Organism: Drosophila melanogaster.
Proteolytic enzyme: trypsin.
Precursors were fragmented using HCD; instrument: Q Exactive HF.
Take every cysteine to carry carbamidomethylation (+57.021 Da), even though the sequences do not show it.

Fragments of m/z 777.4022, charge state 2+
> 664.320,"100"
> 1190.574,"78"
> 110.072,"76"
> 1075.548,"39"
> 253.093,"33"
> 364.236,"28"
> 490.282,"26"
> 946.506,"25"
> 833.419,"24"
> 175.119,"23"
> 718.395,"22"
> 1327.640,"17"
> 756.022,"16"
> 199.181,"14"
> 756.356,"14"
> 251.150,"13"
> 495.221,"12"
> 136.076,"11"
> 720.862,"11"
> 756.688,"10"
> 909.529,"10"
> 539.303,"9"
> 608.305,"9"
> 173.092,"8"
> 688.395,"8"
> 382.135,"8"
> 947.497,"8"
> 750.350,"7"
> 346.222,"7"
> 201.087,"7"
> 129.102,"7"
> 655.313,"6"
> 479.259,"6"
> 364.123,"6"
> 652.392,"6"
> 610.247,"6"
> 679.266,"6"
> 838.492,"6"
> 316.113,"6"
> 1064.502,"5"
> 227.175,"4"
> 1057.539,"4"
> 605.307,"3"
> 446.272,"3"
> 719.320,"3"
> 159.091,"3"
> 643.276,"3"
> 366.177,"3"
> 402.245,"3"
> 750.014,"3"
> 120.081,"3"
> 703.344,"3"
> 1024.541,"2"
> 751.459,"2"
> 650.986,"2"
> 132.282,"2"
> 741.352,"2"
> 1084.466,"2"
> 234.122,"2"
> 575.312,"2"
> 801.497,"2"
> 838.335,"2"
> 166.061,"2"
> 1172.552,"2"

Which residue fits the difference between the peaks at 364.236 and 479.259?
Here the gap is 115.023, a match for aspartate (D) with its residue mass of 115.027.

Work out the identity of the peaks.
- imm H, 110.072
- y1, 175.119
- a2, 199.181
- b2, 227.175
- internal-LH, 251.150
- internal-HD, 253.093
- b3-H2O, 346.222
- internal-HDE-H2O, 364.123
- b3, 364.236
- internal-LHD, 366.177
- internal-HDE, 382.135
- b4, 479.259
- y4, 490.282
- internal-LHDE, 495.221
- y5, 605.307
- b5, 608.305
- y11-H2O^2, 655.313
- y11^2, 664.320
- y6, 718.395
- y12^2, 720.862
- y7, 833.419
- y8, 946.506
- y9-H2O, 1057.539
- y9, 1075.548
- y10-H2O, 1172.552
- y10, 1190.574
- y11, 1327.640

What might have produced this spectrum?
ILHDEIDLDMLAR - confident

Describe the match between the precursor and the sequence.
The computed m/z is 777.4032; the error is therefore -1.3 ppm.

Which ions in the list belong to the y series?
y1, y4, y5, y6, y7, y8, y9, y10, y11 and y12.